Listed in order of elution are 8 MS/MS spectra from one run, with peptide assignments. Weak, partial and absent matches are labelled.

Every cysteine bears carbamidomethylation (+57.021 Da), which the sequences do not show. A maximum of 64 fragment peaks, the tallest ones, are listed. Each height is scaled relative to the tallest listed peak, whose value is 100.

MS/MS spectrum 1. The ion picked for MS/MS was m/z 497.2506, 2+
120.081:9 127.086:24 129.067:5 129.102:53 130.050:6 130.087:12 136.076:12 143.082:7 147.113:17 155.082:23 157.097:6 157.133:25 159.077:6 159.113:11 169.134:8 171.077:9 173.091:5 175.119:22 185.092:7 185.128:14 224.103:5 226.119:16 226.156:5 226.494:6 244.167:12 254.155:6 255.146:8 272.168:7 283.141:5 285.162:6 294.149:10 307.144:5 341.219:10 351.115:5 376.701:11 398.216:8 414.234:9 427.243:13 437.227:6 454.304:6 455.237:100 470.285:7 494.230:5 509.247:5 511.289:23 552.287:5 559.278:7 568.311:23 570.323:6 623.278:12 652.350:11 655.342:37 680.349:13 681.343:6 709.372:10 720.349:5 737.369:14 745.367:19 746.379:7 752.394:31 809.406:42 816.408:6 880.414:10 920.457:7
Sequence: IASVEAEM(+15.99)K
Probability correct: 90%
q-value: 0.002 | Precursor neutral mass: 992.487 Da
Fragment assignments:
120.081 9 ?
127.086 24 ?
129.067 5 ?
129.102 53 y1-18
130.050 6 ?
130.087 12 y1-17
136.076 12 ?
143.082 7 ?
147.113 17 y1
155.082 23 ?
157.097 6 ?
157.133 25 a2
159.077 6 ?
159.113 11 ?
169.134 8 ?
171.077 9 ?
173.091 5 ?
175.119 22 ?
185.092 7 ?
185.128 14 b2
224.103 5 ?
226.119 16 ?
226.156 5 ?
226.494 6 ?
244.167 12 a3
254.155 6 b3-18
255.146 8 ?
272.168 7 ?
283.141 5 ?
285.162 6 ?
294.149 10 y2
307.144 5 ?
341.219 10 ?
351.115 5 ?
376.701 11 ?
398.216 8 ?
414.234 9 ?
427.243 13 ?
437.227 6 ?
454.304 6 ?
455.237 100 ?
470.285 7 ?
494.230 5 y4
509.247 5 ?
511.289 23 ?
552.287 5 ?
559.278 7 y5-64
568.311 23 ?
570.323 6 ?
623.278 12 y5
652.350 11 ?
655.342 37 ?
680.349 13 ?
681.343 6 ?
709.372 10 ?
720.349 5 ?
737.369 14 ?
745.367 19 ?
746.379 7 ?
752.394 31 ?
809.406 42 ?
816.408 6 y8-64
880.414 10 y8
920.457 7 ?

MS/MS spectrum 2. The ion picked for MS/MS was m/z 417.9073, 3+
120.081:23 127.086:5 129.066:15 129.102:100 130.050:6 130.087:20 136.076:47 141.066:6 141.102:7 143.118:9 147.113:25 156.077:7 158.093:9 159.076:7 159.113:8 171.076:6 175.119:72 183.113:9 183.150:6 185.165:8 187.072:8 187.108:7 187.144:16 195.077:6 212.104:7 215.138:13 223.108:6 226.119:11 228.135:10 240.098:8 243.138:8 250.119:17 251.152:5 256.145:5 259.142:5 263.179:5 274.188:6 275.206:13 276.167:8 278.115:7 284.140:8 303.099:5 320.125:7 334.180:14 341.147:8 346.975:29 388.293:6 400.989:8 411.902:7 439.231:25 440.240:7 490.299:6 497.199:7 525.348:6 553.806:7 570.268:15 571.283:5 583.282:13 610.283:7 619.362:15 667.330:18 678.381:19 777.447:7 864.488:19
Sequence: QQEEIVHIKK
Probability correct: 85%
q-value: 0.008 | Precursor neutral mass: 1250.700 Da
Fragment assignments:
120.081 23 ?
127.086 5 ?
129.066 15 ?
129.102 100 y1-18
130.050 6 ?
130.087 20 y1-17
136.076 47 ?
141.066 6 ?
141.102 7 ?
143.118 9 ?
147.113 25 y1
156.077 7 ?
158.093 9 ?
159.076 7 ?
159.113 8 ?
171.076 6 ?
175.119 72 ?
183.113 9 ?
183.150 6 ?
185.165 8 ?
187.072 8 ?
187.108 7 ?
187.144 16 ?
195.077 6 ?
212.104 7 ?
215.138 13 ?
223.108 6 ?
226.119 11 ?
228.135 10 ?
240.098 8 b2-17
243.138 8 ?
250.119 17 ?
251.152 5 ?
256.145 5 ?
259.142 5 ?
263.179 5 y4^2
274.188 6 ?
275.206 13 y2
276.167 8 ?
278.115 7 ?
284.140 8 ?
303.099 5 ?
320.125 7 ?
334.180 14 ?
341.147 8 ?
346.975 29 ?
388.293 6 y3
400.989 8 ?
411.902 7 parent-18^3
439.231 25 ?
440.240 7 ?
490.299 6 ?
497.199 7 b4-18
525.348 6 y4
553.806 7 y9-17^2
570.268 15 ?
571.283 5 ?
583.282 13 ?
610.283 7 b5-18
619.362 15 ?
667.330 18 ?
678.381 19 ?
777.447 7 ?
864.488 19 ?

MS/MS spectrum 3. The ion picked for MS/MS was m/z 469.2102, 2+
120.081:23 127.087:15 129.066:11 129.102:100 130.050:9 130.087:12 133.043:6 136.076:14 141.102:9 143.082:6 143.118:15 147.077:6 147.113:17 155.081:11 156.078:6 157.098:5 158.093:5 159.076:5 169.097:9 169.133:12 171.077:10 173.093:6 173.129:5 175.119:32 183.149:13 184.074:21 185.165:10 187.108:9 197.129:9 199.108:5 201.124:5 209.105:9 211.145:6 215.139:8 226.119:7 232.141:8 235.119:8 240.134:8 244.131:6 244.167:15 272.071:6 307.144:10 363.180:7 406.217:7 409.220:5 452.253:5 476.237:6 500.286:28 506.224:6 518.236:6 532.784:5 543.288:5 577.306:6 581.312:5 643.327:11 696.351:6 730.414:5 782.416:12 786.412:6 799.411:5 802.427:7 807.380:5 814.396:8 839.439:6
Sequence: unidentified
Precursor neutral mass: 936.406 Da

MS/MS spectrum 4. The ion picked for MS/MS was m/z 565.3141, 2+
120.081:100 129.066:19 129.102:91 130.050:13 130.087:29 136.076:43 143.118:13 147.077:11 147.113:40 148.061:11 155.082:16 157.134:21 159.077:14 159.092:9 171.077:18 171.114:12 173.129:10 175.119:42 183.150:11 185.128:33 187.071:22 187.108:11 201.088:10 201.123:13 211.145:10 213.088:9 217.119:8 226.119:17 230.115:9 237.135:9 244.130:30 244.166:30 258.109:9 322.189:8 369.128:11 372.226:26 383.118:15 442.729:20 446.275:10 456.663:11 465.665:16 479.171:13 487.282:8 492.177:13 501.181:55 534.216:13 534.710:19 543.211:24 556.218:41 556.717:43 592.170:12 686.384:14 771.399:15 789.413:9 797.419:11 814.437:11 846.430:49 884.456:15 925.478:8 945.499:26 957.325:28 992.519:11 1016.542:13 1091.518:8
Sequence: IAVGDEVTVAR
Probability correct: 95%
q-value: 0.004 | Precursor neutral mass: 1128.614 Da
Fragment assignments:
120.081 100 ?
129.066 19 ?
129.102 91 ?
130.050 13 ?
130.087 29 ?
136.076 43 ?
143.118 13 ?
147.077 11 ?
147.113 40 ?
148.061 11 ?
155.082 16 ?
157.134 21 a2
159.077 14 ?
159.092 9 ?
171.077 18 ?
171.114 12 ?
173.129 10 ?
175.119 42 y1
183.150 11 ?
185.128 33 b2
187.071 22 ?
187.108 11 ?
201.088 10 ?
201.123 13 ?
211.145 10 ?
213.088 9 ?
217.119 8 ?
226.119 17 ?
230.115 9 ?
237.135 9 ?
244.130 30 ?
244.166 30 ?
258.109 9 ?
322.189 8 ?
369.128 11 ?
372.226 26 ?
383.118 15 ?
442.729 20 ?
446.275 10 y4
456.663 11 ?
465.665 16 ?
479.171 13 ?
487.282 8 ?
492.177 13 ?
501.181 55 ?
534.216 13 ?
534.710 19 ?
543.211 24 ?
556.218 41 ?
556.717 43 ?
592.170 12 ?
686.384 14 ?
771.399 15 y7-18
789.413 9 y7
797.419 11 ?
814.437 11 ?
846.430 49 y8
884.456 15 ?
925.478 8 ?
945.499 26 y9
957.325 28 ?
992.519 11 ?
1016.542 13 y10
1091.518 8 ?

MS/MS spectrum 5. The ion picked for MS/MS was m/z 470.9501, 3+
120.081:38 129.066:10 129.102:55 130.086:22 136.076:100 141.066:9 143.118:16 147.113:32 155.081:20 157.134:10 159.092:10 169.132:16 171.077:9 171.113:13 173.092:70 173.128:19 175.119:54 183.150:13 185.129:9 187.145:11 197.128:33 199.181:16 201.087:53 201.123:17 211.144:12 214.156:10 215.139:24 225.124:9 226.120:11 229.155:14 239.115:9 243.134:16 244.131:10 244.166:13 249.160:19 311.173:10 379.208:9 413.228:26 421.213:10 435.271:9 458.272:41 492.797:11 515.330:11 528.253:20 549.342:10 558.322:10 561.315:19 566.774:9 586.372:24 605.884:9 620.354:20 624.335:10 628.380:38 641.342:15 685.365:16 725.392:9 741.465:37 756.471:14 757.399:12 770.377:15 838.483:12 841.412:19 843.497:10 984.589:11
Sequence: AELLATGRPEIIK
Probability correct: 80%
Precursor neutral mass: 1409.828 Da
Fragment assignments:
120.081 38 ?
129.066 10 ?
129.102 55 y1-18
130.086 22 y1-17
136.076 100 ?
141.066 9 ?
143.118 16 ?
147.113 32 y1
155.081 20 ?
157.134 10 ?
159.092 10 ?
169.132 16 ?
171.077 9 ?
171.113 13 ?
173.092 70 a2
173.128 19 ?
175.119 54 ?
183.150 13 ?
185.129 9 ?
187.145 11 y3^2
197.128 33 ?
199.181 16 ?
201.087 53 b2
201.123 17 ?
211.144 12 ?
214.156 10 ?
215.139 24 ?
225.124 9 ?
226.120 11 ?
229.155 14 ?
239.115 9 ?
243.134 16 ?
244.131 10 ?
244.166 13 ?
249.160 19 ?
311.173 10 ?
379.208 9 ?
413.228 26 ?
421.213 10 ?
435.271 9 ?
458.272 41 ?
492.797 11 y9^2
515.330 11 ?
528.253 20 ?
549.342 10 y10^2
558.322 10 ?
561.315 19 ?
566.774 9 ?
586.372 24 ?
605.884 9 y11^2
620.354 20 ?
624.335 10 ?
628.380 38 ?
641.342 15 ?
685.365 16 ?
725.392 9 ?
741.465 37 ?
756.471 14 ?
757.399 12 ?
770.377 15 ?
838.483 12 ?
841.412 19 ?
843.497 10 ?
984.589 11 y9

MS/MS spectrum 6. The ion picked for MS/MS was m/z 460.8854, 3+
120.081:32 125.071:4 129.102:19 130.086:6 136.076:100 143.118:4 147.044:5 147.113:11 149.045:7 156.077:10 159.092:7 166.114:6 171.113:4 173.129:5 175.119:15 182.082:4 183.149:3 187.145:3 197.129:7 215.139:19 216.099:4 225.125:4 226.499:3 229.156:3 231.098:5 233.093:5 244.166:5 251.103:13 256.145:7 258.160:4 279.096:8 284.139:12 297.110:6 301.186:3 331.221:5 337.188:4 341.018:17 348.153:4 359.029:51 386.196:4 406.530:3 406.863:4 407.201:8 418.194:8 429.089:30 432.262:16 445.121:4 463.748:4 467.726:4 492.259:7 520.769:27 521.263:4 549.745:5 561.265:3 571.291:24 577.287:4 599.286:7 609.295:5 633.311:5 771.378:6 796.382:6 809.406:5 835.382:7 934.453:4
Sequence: YPWVHEQM(+15.99)FK
Probability correct: 90%
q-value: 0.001 | Precursor neutral mass: 1379.634 Da
Fragment assignments:
120.081 32 imm(F)
125.071 4 ?
129.102 19 y1-18
130.086 6 y1-17
136.076 100 imm(Y)
143.118 4 ?
147.044 5 ?
147.113 11 y1
149.045 7 ?
156.077 10 ?
159.092 7 imm(W)
166.114 6 ?
171.113 4 ?
173.129 5 ?
175.119 15 ?
182.082 4 ?
183.149 3 ?
187.145 3 ?
197.129 7 ?
215.139 19 ?
216.099 4 ?
225.125 4 ?
226.499 3 ?
229.156 3 ?
231.098 5 ?
233.093 5 ?
244.166 5 ?
251.103 13 ?
256.145 7 ?
258.160 4 ?
279.096 8 ?
284.139 12 ?
297.110 6 ?
301.186 3 ?
331.221 5 ?
337.188 4 ?
341.018 17 ?
348.153 4 ?
359.029 51 ?
386.196 4 y6-64^2
406.530 3 y9^3
406.863 4 y9^3 M+1
407.201 8 ?
418.194 8 y6^2
429.089 30 ?
432.262 16 ?
445.121 4 ?
463.748 4 ?
467.726 4 y7^2
492.259 7 ?
520.769 27 ?
521.263 4 ?
549.745 5 ?
561.265 3 ?
571.291 24 ?
577.287 4 ?
599.286 7 ?
609.295 5 y9^2
633.311 5 ?
771.378 6 y6-64
796.382 6 ?
809.406 5 ?
835.382 7 y6
934.453 4 y7

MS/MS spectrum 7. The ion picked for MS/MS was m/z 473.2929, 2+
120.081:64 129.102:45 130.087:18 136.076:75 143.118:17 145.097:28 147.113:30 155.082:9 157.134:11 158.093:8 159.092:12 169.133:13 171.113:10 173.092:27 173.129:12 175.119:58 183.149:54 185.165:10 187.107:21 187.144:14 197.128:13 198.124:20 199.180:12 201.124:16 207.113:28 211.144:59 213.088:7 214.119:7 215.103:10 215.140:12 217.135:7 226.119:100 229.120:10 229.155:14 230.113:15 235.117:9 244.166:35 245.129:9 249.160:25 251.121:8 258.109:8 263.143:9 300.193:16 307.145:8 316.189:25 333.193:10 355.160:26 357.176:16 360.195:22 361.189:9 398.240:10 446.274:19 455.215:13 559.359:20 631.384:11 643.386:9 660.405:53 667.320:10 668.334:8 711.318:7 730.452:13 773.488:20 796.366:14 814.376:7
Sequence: TAITLLASR
Probability correct: 99%
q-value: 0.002 | Precursor neutral mass: 944.571 Da
Fragment assignments:
120.081 64 ?
129.102 45 ?
130.087 18 ?
136.076 75 ?
143.118 17 ?
145.097 28 a2
147.113 30 ?
155.082 9 b2-18
157.134 11 ?
158.093 8 y1-17
159.092 12 ?
169.133 13 ?
171.113 10 ?
173.092 27 b2
173.129 12 ?
175.119 58 y1
183.149 54 ?
185.165 10 ?
187.107 21 ?
187.144 14 ?
197.128 13 ?
198.124 20 ?
199.180 12 ?
201.124 16 ?
207.113 28 ?
211.144 59 ?
213.088 7 ?
214.119 7 ?
215.103 10 ?
215.140 12 ?
217.135 7 ?
226.119 100 ?
229.120 10 ?
229.155 14 ?
230.113 15 ?
235.117 9 ?
244.166 35 ?
245.129 9 y2-17
249.160 25 ?
251.121 8 ?
258.109 8 ?
263.143 9 ?
300.193 16 ?
307.145 8 ?
316.189 25 ?
333.193 10 y3
355.160 26 ?
357.176 16 ?
360.195 22 ?
361.189 9 ?
398.240 10 ?
446.274 19 y4
455.215 13 ?
559.359 20 y5
631.384 11 ?
643.386 9 y6-17
660.405 53 y6
667.320 10 ?
668.334 8 ?
711.318 7 ?
730.452 13 ?
773.488 20 y7
796.366 14 ?
814.376 7 ?

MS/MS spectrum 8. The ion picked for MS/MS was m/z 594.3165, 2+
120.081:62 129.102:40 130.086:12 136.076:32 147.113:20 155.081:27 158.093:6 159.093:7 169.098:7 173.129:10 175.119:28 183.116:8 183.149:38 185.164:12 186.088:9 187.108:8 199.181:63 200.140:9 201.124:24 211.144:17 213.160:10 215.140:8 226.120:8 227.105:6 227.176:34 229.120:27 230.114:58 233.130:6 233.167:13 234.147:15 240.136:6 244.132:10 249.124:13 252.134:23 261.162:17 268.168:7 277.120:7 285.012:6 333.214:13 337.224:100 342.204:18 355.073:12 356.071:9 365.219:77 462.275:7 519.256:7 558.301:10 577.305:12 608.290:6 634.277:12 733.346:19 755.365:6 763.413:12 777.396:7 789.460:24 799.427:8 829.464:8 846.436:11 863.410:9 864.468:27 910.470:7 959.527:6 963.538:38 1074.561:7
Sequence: IDLLVDQTDR
Probability correct: 90%
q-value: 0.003 | Precursor neutral mass: 1186.618 Da
Fragment assignments:
120.081 62 ?
129.102 40 ?
130.086 12 ?
136.076 32 ?
147.113 20 ?
155.081 27 ?
158.093 6 y1-17
159.093 7 ?
169.098 7 ?
173.129 10 ?
175.119 28 y1
183.116 8 ?
183.149 38 ?
185.164 12 ?
186.088 9 ?
187.108 8 ?
199.181 63 ?
200.140 9 ?
201.124 24 a2
211.144 17 ?
213.160 10 ?
215.140 8 ?
226.120 8 ?
227.105 6 ?
227.176 34 ?
229.120 27 b2
230.114 58 ?
233.130 6 ?
233.167 13 ?
234.147 15 ?
240.136 6 ?
244.132 10 ?
249.124 13 ?
252.134 23 ?
261.162 17 ?
268.168 7 ?
277.120 7 ?
285.012 6 ?
333.214 13 ?
337.224 100 ?
342.204 18 b3
355.073 12 ?
356.071 9 ?
365.219 77 ?
462.275 7 ?
519.256 7 y4
558.301 10 ?
577.305 12 ?
608.290 6 ?
634.277 12 y5
733.346 19 y6
755.365 6 ?
763.413 12 ?
777.396 7 ?
789.460 24 ?
799.427 8 ?
829.464 8 ?
846.436 11 y7
863.410 9 ?
864.468 27 ?
910.470 7 ?
959.527 6 y8
963.538 38 ?
1074.561 7 y9

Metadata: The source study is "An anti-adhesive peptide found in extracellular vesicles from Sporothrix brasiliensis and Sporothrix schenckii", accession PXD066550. This one is from Sporothrix sp. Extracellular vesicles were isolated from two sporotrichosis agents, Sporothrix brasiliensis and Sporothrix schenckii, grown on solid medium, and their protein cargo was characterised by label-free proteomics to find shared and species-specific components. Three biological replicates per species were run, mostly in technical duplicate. The proteins underwent trypsin digestion. The fragmentation method was HCD, and the measurements were made on Orbitrap Exploris 480.